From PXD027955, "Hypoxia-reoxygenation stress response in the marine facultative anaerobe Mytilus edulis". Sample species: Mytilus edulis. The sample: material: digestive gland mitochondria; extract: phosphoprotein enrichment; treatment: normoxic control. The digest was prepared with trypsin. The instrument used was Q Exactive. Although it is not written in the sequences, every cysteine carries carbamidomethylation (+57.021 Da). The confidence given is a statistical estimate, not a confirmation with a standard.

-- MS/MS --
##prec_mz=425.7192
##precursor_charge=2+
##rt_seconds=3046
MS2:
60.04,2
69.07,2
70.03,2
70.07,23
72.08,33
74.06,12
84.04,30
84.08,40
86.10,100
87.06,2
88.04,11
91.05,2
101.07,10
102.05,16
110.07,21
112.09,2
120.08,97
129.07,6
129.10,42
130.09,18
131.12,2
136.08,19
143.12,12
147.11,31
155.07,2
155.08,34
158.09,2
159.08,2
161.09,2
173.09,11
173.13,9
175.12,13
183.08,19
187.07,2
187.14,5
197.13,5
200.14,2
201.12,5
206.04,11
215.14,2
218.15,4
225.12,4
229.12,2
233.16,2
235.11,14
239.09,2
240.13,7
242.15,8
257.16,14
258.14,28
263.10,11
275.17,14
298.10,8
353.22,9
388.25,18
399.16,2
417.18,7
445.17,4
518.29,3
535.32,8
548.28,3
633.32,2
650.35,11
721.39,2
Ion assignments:
84.04,immonium E-H2O
84.08,immonium K-NH3
86.10,immonium L/I
88.04,immonium D
101.07,immonium Q
102.05,a1
120.08,immonium F
129.10,y1-H2O
130.09,y1-NH3
147.11,y1
159.08,AD-CO internal
173.09,a2
183.08,b2-H2O
187.07,AD internal
235.11,DF-CO internal
242.15,LQ internal
257.16,y2-H2O
258.14,y2-NH3
263.10,DF internal
275.17,y2
298.10,b3-H2O
388.25,y3
445.17,b4-H2O
518.29,y4-NH3
535.32,y4
633.32,y5-NH3
650.35,y5
721.39,y6
Likeliest peptide: EADFLQK, almost certain, 99%
Mods: none; Molecular formula: C38H59N9O13; Calculated monoisotopic mass: 849.4232 Da; Backbone bonds with an ion: 6 of 6; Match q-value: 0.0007; Precursor neutral mass: 849.424 Da; Order taken from the database: none